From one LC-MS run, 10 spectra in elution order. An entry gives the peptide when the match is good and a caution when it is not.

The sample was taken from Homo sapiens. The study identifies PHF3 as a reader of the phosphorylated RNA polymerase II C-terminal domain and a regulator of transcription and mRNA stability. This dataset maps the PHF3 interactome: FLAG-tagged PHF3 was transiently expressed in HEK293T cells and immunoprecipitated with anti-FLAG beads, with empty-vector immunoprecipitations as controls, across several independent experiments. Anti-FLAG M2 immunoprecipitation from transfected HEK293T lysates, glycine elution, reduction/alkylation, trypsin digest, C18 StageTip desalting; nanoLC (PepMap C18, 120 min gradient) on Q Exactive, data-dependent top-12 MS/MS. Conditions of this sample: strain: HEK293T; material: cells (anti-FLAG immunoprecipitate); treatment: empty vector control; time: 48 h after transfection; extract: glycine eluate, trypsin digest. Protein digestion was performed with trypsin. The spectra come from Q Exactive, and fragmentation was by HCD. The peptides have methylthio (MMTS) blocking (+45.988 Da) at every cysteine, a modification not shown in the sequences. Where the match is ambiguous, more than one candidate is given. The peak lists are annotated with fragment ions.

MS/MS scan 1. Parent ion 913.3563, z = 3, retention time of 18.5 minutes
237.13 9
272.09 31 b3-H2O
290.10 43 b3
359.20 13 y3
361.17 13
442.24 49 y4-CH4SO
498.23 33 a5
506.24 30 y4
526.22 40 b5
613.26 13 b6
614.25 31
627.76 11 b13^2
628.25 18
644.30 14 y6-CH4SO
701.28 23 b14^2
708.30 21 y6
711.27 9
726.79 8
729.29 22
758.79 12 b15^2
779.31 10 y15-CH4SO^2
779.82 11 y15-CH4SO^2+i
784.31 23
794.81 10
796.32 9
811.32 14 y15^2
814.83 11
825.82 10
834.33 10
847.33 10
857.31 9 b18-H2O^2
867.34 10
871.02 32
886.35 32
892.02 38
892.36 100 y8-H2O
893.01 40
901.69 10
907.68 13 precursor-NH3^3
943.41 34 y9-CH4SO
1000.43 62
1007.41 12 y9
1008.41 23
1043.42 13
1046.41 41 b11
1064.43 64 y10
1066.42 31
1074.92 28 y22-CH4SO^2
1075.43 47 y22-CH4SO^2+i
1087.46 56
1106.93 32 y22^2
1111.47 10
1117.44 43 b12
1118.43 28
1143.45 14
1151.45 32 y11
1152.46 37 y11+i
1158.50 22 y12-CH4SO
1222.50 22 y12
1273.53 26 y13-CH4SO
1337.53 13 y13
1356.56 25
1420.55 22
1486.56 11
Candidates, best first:
#1 SSDVHSSGSSDAHM[Oxidation]DASGPSDSDM[Oxidation]PSR	99%
Modified residues: oxidation on M14 and oxidation on M24
Intensity explained: 59%

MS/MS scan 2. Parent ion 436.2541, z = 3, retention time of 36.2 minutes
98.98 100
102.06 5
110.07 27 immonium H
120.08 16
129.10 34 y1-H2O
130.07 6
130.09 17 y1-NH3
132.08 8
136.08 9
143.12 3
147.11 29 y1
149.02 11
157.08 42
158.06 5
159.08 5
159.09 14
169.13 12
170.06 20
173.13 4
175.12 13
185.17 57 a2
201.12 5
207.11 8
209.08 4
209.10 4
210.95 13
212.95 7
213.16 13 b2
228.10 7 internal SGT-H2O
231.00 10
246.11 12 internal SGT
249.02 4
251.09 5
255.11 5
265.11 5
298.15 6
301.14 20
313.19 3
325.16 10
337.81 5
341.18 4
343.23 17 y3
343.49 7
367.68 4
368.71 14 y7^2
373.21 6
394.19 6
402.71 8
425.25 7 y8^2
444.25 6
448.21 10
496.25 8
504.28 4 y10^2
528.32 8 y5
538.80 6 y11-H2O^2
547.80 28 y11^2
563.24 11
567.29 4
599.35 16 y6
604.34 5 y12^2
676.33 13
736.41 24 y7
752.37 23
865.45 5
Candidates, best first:
#1 VLSGTIHAGQPVK	99%
Modified residues: none
Intensity explained: 39%

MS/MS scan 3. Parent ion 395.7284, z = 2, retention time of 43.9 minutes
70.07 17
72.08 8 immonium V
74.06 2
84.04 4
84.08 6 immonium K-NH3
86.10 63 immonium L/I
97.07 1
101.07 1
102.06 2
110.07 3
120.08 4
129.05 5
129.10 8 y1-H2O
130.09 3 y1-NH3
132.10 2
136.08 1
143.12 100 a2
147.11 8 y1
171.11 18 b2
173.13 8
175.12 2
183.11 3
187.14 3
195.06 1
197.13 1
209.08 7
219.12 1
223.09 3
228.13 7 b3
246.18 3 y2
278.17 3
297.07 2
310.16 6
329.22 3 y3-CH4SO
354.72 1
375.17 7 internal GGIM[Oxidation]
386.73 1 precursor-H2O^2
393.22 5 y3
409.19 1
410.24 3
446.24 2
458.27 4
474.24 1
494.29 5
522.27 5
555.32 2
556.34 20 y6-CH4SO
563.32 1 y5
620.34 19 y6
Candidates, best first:
#1 GLGGIM[Oxidation]VK	99%
Modified residues: oxidation on M6
Intensity explained: 73%

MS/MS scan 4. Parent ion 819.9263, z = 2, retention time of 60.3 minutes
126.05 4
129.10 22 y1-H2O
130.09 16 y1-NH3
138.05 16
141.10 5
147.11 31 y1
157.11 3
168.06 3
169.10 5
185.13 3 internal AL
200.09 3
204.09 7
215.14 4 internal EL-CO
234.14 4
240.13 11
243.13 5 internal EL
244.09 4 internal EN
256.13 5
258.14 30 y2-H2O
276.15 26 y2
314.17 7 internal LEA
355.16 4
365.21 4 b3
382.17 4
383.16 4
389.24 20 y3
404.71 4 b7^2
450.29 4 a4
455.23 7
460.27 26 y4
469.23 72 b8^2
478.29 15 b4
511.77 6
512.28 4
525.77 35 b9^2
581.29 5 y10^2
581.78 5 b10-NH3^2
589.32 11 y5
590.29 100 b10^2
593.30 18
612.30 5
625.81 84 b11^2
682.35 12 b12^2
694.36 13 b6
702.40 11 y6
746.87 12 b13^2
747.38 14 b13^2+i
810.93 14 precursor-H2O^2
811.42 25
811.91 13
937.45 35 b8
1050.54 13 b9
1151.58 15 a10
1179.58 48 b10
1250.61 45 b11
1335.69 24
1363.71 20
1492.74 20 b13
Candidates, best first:
#1 RAHLSENELEALEK	99%
Modified residues: none
Intensity explained: 80%

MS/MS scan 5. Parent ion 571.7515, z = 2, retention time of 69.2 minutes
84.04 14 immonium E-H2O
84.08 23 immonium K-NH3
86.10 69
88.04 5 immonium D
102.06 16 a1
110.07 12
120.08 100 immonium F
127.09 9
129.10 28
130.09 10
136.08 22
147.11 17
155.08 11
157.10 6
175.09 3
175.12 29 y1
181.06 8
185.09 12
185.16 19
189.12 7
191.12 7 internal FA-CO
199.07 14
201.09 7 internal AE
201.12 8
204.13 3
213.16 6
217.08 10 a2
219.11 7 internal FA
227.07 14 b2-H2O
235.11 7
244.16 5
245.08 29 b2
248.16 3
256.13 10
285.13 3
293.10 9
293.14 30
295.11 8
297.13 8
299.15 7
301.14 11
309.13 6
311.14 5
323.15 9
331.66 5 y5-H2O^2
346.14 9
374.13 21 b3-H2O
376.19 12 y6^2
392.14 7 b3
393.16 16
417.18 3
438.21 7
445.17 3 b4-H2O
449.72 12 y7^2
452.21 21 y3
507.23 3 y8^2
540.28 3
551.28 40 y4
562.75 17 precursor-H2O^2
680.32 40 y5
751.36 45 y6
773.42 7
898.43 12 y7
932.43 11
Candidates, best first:
#1 EDFAEVCKR	99%
Modified residues: only the fixed ones
Intensity explained: 53%

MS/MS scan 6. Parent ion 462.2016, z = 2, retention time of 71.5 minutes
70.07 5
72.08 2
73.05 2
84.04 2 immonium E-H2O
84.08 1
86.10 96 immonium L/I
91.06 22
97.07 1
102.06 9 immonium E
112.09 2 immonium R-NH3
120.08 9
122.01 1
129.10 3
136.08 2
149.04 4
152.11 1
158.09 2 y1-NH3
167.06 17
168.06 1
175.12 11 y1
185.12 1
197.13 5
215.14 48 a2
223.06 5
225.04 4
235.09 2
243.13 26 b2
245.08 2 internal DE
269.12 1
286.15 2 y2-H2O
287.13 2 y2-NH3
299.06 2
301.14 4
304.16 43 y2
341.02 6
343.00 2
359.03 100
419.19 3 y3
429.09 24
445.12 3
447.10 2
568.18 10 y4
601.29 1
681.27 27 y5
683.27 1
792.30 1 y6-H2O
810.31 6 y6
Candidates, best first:
#1 LELCDER	99%
Modified residues: only the fixed ones
Intensity explained: 56%

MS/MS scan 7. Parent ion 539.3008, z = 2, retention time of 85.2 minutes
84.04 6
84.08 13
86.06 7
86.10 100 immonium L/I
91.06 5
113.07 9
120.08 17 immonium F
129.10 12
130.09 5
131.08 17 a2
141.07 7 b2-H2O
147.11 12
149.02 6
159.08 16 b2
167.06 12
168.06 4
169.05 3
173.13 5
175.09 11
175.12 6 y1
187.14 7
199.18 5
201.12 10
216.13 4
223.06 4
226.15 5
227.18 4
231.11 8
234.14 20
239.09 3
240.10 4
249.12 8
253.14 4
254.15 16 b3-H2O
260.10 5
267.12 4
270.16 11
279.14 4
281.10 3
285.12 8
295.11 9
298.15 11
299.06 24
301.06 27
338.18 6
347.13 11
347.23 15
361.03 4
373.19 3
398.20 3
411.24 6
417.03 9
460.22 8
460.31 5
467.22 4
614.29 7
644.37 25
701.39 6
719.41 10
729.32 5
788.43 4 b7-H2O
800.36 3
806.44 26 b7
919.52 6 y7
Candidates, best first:
#1 TGLLHFHPR	30%
#2 TLGLHFHPR	10%
#3 KRNMAELSK isolated at M+1	10%
Likely also present: EFADFEYR (2+, m/z 538.74): y2 338.18; y3 467.22; y4 614.29; y5 729.32; y6 800.36

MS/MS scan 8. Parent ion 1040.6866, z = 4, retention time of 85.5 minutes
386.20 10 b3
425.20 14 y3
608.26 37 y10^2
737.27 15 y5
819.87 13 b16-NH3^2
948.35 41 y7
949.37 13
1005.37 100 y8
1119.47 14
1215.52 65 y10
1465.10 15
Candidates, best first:
#1 QEKPVNGEDKGDSGVDTQNSEGNADEEDPLGPNCYYDK	60%

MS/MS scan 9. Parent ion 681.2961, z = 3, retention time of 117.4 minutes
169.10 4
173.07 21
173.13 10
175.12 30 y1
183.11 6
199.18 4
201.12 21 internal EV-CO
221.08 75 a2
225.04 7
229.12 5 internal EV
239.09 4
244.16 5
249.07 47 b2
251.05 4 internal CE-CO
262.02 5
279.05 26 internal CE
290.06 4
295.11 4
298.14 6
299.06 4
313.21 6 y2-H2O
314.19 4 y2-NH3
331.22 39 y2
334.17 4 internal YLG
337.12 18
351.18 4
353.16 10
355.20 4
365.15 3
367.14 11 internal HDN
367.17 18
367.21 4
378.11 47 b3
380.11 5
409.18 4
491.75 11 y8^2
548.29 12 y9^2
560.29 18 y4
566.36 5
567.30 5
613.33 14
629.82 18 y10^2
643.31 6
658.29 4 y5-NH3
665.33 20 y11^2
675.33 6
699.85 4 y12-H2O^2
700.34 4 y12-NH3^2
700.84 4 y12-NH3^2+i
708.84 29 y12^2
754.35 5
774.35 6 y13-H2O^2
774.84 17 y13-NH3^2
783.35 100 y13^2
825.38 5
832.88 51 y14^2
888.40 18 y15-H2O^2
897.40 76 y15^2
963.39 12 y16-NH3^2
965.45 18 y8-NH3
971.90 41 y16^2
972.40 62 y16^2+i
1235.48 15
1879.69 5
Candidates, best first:
#1 VCEVCSAYLGLHDNDRR	99%
Modified residues: only the fixed ones
Intensity explained: 79%

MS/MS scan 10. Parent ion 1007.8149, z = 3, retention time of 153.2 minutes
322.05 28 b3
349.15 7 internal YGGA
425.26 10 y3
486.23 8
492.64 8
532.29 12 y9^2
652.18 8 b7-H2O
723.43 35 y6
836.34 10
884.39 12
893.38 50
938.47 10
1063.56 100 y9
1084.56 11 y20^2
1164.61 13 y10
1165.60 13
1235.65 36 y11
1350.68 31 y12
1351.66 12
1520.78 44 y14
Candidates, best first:
#1 CGDYGGALAAYTQALGLDATPQDQAVLHR	90%
Modified residues: only the fixed ones
Intensity explained: 73%